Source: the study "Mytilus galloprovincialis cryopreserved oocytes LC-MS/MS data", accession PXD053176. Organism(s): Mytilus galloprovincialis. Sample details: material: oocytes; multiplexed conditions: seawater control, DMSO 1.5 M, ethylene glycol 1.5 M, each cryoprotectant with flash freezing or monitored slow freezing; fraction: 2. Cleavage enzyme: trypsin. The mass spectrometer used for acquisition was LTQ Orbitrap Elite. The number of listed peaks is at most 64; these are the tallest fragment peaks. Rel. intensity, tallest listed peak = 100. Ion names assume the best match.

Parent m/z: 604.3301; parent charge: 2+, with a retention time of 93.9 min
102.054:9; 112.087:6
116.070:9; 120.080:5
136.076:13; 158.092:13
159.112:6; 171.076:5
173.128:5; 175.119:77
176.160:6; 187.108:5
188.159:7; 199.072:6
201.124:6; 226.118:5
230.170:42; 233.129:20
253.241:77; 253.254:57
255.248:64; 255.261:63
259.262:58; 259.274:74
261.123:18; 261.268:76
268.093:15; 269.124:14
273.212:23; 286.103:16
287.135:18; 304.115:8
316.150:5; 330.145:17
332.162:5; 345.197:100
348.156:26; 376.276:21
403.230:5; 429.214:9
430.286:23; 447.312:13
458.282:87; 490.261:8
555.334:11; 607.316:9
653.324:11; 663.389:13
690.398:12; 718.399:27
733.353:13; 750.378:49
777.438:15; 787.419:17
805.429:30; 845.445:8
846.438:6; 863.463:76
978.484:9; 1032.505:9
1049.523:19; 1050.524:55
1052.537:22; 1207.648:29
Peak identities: imm(E) (102.054), imm(R-NH3) (112.087), imm(Y) (136.076), y1-NH3 (158.092), y1 (175.119), whole tag (230.170), y2-NH3 (287.135), internal-SVE (316.150), internal-PYS-H2O (330.145), b1 (345.197), internal-PYS (348.156), y3 (403.230), a2 (430.286), b2 (458.282), y4 (490.261), b3 (555.334), y5 (653.324), a4 (690.398), b4 (718.399), y6-NH3 (733.353), y6 (750.378), a5 (777.438), b5-H2O (787.419), b5 (805.429), y7-H2O (845.445), y7-NH3 (846.438), y7 (863.463), prec (1207.648)
Assignment: [TMT6plex]-DLPYSVER
Probability: 0.99
Mods: a TMT 6/10/11-plex tag on the N-terminus; Chemical formula: C51[13C]4H87N12[15N]O17; Theoretical neutral mass: 1206.6447 Da; Precursor error: +0.7 ppm; Matched intensity: 47%; Cleavages seen: 6 of 7; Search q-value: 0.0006; From protein: Large ribosomal subunit protein mL49 (MGAL_10B046929, A0A8B6GNY8); Protein's organism: Mytilus galloprovincialis; Residues whose order the peaks leave open: V6-E7